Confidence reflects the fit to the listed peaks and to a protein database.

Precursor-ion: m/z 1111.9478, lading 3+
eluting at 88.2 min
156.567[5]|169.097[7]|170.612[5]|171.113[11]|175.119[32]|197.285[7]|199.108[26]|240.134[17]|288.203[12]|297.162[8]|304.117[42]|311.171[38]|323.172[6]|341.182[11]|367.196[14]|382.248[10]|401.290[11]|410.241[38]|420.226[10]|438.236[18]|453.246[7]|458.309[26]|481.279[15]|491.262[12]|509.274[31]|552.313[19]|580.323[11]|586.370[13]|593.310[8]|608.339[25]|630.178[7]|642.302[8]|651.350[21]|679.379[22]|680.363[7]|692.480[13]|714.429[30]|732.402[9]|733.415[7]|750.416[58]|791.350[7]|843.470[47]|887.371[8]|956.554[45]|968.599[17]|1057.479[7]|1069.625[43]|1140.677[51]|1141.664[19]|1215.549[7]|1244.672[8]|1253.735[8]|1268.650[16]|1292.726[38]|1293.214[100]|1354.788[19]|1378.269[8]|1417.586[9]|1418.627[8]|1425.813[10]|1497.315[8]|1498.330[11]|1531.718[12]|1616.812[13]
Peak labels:
b9 750.42
y15(2+) 843.47
y25(2+) 1292.73
a5 410.24
int(PAAA) 311.17
y1 175.12
b6 509.27
b8 651.35
b5 438.24
y8 968.60
b3 240.13
a6 481.28
int(APTP) 367.20
b6-18 491.26
b4 341.18
b5-18 420.23
b9-18 732.40
b4-18 323.17
Likeliest peptide: AAPTPAAAVPPPSPGVAPVPTGVFTDIPISNIRR
Chance of being right: 90%
Modified residues: none; Elemental formula: C152H245N41O43; Theoretical neutral mass: 3332.8245 Da; Cleavages seen: 9 of 33; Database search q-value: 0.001; Protein: Dihydrolipoyllysine-residue acetyltransferase component of pyruvate dehydrogenase complex (DLAT, P11180); Species: Bos taurus; Measured neutral mass: 3332.822 Da; Order taken from the database: A1-P3, P10-V19, P20-D26, I27-R33

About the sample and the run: This one is from Bos taurus. Conditions of this sample: material: anterior pituitary; time: 21 weeks of age. Proteolytic enzyme: trypsin. Instrument used: Q Exactive HF. Fragmentation used: HCD.